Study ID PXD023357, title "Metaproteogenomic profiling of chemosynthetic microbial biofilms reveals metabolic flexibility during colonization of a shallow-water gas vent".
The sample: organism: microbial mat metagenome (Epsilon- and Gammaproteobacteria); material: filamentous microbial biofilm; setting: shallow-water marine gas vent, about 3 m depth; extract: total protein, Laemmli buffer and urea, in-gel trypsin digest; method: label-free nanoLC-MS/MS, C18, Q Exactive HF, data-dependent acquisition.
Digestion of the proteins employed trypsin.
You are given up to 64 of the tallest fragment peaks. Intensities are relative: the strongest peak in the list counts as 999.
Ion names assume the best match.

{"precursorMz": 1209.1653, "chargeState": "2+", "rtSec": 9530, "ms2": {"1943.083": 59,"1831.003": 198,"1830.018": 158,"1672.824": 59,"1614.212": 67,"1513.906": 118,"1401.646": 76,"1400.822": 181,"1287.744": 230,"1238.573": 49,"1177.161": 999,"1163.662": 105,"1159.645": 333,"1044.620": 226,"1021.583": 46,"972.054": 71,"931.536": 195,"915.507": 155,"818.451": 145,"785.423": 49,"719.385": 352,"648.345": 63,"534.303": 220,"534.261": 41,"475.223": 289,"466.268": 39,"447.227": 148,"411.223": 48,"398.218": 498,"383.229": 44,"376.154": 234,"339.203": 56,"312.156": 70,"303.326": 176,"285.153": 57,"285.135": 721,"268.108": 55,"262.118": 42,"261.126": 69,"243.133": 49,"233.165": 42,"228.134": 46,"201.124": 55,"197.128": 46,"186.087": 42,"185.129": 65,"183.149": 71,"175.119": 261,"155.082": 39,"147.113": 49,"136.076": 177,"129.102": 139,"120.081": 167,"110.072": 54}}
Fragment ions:
175.12,y1 +R
534.30,y4 +PYV
648.35,y5 +N
719.39,y6 +A
818.45,y7 +V
931.54,y8 +L
1044.62,y9 +I
1159.65,y10 +D
1287.74,y11 +K
1400.82,y12 +L
1513.91,y13 +L
1830.02,y16 +SND
915.51,y16²⁺
1943.08,y17 +I
972.05,y17²⁺
1021.58,y18²⁺ +V
261.13,b2 +M[Oxidation]L
376.15,b3 +D
475.22,b4 +V
197.13,b2-CH4SO
312.16,b3-CH4SO
411.22,b4-CH4SO
447.23,a4
1177.16,p-CH4SO²⁺
186.09,internal AN
201.12,internal IS
285.15,internal VAN
136.08,imm. Y
Sequence: M[Oxidation]LDVISNDLLKDILVANPYVR [0.99]
Precursor mass error: +5.2 ppm
Explained intensity: 63%